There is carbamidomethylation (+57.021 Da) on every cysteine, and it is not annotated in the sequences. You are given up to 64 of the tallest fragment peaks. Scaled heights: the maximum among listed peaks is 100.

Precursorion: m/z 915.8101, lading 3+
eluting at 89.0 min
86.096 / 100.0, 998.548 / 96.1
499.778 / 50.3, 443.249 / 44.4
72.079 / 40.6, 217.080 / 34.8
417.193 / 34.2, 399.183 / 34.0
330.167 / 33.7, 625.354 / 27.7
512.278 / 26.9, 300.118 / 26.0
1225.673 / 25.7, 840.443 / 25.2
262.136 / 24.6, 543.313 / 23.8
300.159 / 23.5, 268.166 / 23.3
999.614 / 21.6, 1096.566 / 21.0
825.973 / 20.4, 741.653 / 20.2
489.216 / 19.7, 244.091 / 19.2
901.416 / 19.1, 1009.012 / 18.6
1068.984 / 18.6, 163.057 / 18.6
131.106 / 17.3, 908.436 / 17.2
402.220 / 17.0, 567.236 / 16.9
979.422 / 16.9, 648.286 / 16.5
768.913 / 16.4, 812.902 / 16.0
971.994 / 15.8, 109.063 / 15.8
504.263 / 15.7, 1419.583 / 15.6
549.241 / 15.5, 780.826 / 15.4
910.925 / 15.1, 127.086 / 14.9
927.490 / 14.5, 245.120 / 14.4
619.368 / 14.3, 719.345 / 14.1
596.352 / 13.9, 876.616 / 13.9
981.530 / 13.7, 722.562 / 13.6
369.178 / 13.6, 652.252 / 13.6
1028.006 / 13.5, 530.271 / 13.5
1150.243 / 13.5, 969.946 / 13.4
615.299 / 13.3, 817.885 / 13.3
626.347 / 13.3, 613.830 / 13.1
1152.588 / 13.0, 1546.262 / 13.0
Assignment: SELISISYTQSPDVGGLPVALGGELKD 90%
Modifications: none
Elemental formula: C121H197N29O43
Mass error: -1.3 ppm
Matched intensity: 44%
Backbone bonds with an ion: 8 of 26
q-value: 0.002
Protein: Uncharacterized protein (L484_023870, W9RTT6)
Order not fixed by the main ion series: S1-E2, S5-S11, P12-V14, G15-L17, P18-G23, E24-L25, K26-D27
Peak annotations:
m/z 72.08: imm(V)
m/z 86.10: imm(L/I)
m/z 217.08: b2+
m/z 244.09: internal GGE
m/z 262.14: y2+
m/z 268.17: internal GLP
m/z 300.12: internal SPD
m/z 330.17: b3+
m/z 369.18: internal PDVG
m/z 399.18: internal SPDV
m/z 443.25: b4+
m/z 499.78: y10++
m/z 504.26: y4+
m/z 625.35: b6-H2O+
m/z 768.91: y16++
m/z 998.55: y10+
m/z 1225.67: y13+

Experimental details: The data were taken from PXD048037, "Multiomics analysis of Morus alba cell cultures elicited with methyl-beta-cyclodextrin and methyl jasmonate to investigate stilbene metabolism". Sample from Morus alba. Sample details: material: suspension culture cells; extract: total protein, phenol extraction, tryptic digest. Protease: trypsin. Acquisition: CID on 6550 iFunnel Q-TOF LC/MS.